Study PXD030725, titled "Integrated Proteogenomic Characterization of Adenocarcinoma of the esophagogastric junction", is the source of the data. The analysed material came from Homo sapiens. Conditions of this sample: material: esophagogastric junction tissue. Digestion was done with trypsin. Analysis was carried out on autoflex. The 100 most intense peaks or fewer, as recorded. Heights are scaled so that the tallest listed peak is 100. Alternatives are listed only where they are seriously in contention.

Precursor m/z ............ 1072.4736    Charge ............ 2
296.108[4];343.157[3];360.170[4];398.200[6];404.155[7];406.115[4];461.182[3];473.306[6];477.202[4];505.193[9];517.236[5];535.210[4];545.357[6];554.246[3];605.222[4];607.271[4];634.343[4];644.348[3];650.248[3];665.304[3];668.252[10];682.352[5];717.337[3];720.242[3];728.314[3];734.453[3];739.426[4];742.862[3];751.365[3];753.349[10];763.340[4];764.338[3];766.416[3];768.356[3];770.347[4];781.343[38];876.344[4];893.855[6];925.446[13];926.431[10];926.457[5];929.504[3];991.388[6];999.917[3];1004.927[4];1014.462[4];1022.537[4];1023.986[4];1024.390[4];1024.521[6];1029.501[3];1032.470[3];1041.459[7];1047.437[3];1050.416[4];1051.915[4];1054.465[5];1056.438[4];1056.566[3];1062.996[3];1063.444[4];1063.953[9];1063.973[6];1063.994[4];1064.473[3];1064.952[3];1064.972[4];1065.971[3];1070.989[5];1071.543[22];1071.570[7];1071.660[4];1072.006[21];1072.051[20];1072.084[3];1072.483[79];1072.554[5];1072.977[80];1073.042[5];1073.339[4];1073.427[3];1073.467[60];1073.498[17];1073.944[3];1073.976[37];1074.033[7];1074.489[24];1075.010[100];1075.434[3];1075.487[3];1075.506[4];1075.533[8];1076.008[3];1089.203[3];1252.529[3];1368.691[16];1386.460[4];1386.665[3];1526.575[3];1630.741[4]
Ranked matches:
- M[Oxidation]QQLNNMDEVC[Carbamidomethyl]YENVLK	90%
Molecular formula: C88H142N24O32S3; Theoretical neutral mass: 2142.9384 Da; Cleavages seen: 6 of 16; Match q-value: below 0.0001; Observed mass: 2142.933 Da; Residues the ladder does not order: M1-Q3, N5-D8, C11-E13, N14-K17
Interpreted peaks:
- b3, 404.155
- y4, 473.306
- b4, 517.236
- b6-NH3, 728.314
- y7, 925.446
- y15-NH3++, 926.431
- y7 iso1, 926.457
- b8, 991.388
- y8, 1024.521
- b9-CH4SO, 1056.438
- prec-H2O++, 1063.444
- prec-H2O++ iso1, 1063.953
- prec-NH3++, 1063.973
- prec-NH3++ iso1, 1064.473
- prec-NH3++ iso2, 1064.972